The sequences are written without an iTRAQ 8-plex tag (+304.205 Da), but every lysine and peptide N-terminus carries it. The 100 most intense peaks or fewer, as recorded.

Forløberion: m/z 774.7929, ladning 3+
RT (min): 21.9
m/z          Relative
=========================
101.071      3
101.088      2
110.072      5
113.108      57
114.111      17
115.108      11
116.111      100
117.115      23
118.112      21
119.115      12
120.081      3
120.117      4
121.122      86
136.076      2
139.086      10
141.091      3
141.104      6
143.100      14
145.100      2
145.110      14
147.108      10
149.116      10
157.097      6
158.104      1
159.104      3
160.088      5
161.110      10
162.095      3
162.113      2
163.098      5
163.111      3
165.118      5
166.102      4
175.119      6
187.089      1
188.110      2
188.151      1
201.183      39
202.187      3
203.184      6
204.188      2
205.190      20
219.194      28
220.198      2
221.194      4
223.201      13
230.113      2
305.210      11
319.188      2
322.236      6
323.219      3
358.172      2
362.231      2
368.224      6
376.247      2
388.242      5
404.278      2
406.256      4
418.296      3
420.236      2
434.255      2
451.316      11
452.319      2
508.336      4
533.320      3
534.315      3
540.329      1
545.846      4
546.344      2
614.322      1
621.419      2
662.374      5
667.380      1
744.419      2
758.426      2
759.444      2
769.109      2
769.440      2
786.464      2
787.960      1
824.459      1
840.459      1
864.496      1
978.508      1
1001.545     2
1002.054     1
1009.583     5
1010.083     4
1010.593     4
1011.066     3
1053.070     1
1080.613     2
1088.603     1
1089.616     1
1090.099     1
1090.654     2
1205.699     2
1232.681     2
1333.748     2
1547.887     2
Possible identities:
1. TQQITLQDQEIIRK | good, 90%
Modifications: only the fixed ones
Intensity explained: 53%
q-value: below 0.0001
Source protein: Flotillin (A0A3Q1EK34)
Position in protein: 262-275
Order not shown by the fragments: T5-L6, Q9-R13
Peak identities: 116.111 is reporter ion | 121.122 is reporter ion | 113.108 is reporter ion | 117.115 is reporter ion | 118.112 is reporter ion | 114.111 is reporter ion | 119.115 is reporter ion | 451.316 is y1 | 115.108 is reporter ion | 305.210 is cleaved tag | 662.374 is b3 | 545.846 is y6^2 | 406.256 is b1 | 120.117 is reporter ion | 534.315 is b2 | 101.071 is imm Q | 1232.681 is b8 | 1333.748 is y8 | 546.344 is y6^2+i | 452.319 is y1+i | 769.440 is prec-NH3^3+i | 1547.887 is y10 | 758.426 is b4-NH3 | 769.109 is prec-NH3^3 | 1205.699 is y7 | 667.380 is y8^2

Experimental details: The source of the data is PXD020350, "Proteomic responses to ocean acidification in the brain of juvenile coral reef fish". Organism of origin: Acanthochromis polyacanthus. Enzyme: trypsin. Recorded on Q Exactive HF.